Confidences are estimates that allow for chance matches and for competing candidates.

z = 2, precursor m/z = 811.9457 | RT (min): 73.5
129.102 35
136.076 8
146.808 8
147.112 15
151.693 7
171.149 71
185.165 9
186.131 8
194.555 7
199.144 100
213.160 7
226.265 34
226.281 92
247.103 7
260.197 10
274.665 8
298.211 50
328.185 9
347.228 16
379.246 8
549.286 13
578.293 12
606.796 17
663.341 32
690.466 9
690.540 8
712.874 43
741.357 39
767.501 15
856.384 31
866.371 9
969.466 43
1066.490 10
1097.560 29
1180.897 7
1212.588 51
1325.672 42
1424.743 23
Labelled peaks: y1 +K at 147.112 | y2 +L at 260.197 | y3 +S at 347.228 | y5 +C(cam)A at 578.293 | y6 +Y at 741.357 | y7 +D at 856.384 | y8 +L at 969.466 | y9 +K at 1097.560 | y9(2+) at 549.286 | y10 +D at 1212.588 | y10(2+) at 606.796 | y11 +L at 1325.672 | y11(2+) at 663.341 | y12 +V at 1424.743 | y12(2+) at 712.874 | b2 +VV at 199.144 | b3 +V at 298.211 | b7 at 767.501 | y1-18 at 129.102 | a2 at 171.149 | VL-28 internal at 185.165 | VL internal at 213.160 | VLD internal at 328.185 | imm. Y at 136.076
Proposed sequence: VVVLDKLDYC(cam)ASLK [very strong]
Modifications: carbamidomethylation on C10 | Elemental formula: C73H123N17O22S | Bond coverage: 11 of 13 | From protein: NAD(P)-binding domain-containing protein (CHLRE_02g083800v5, A0A2K3E0N9) | Location: 46-59 | Species: Chlamydomonas reinhardtii | Residues whose order the peaks leave open: C10-A11

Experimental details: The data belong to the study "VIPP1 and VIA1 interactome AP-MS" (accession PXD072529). The study's record names Synechocystis sp. PCC 6803 and Chlamydomonas reinhardtii. Digestion of the proteins employed trypsin. Fragmentation by HCD.